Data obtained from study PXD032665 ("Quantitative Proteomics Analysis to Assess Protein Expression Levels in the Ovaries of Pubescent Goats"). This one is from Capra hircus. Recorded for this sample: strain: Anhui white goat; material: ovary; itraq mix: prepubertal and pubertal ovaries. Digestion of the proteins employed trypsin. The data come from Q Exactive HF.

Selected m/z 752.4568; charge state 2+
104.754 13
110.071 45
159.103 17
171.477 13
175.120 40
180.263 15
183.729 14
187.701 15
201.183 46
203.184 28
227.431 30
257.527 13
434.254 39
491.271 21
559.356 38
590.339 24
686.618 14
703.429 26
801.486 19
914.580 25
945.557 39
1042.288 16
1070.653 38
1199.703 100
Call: [iTRAQ8plex]-EGVIIEILASR (0.99)
Chemical formula: C60[13C]7H118N17[15N]O20
Calculated monoisotopic mass: 1502.8975 Da
Precursor mass error: +1.0 ppm
Intensity explained: 45%
Neutral mass: 1502.899 Da
Residues whose order the peaks leave open: I5-E6, I7-S10
Explained peaks:
175.120: y1
559.356: y5
801.486: y7
914.580: y8
1070.653: y10
434.254: b1
491.271: b2
590.339: b3
703.429: b4
945.557: b6